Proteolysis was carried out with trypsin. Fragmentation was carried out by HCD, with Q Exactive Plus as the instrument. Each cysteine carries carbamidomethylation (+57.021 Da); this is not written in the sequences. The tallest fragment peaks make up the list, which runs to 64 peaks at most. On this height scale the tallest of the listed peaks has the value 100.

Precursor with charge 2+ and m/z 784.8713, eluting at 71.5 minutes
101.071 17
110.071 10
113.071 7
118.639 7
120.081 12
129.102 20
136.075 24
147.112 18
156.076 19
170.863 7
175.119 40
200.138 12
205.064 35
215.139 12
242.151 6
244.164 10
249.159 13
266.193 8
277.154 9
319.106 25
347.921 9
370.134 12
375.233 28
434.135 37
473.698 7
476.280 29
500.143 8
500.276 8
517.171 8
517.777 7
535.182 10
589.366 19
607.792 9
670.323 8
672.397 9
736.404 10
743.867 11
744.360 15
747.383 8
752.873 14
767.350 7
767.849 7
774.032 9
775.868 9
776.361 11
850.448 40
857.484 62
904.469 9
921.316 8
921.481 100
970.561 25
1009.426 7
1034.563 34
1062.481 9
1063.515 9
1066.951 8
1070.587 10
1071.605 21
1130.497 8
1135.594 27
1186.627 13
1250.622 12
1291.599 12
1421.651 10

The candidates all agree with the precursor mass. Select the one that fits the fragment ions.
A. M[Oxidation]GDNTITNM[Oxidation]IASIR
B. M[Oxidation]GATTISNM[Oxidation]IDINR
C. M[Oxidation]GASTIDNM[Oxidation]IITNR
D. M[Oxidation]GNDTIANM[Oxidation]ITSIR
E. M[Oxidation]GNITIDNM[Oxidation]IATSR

Candidate D: M[Oxidation]GNDTIANM[Oxidation]ITSIR.

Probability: 99%
Fragment matches:
921.481: y8+
857.484: y8-CH4SO+
850.448: y7+
175.119: y1+
434.135: b4+
205.064: b2+
1034.563: y9+
476.280: y4+
375.233: y3+
1135.594: y10+
970.561: y9-CH4SO+
319.106: b3+
589.366: y5+
752.873: prec-CH4SO++
1250.622: y11+
370.134: b4-CH4SO+
215.139: int TI
776.361: prec-NH3++
535.182: b5+
736.404: y6+
775.868: prec-H2O++
904.469: y8-NH3+
517.171: b5-H2O+
517.777: y9++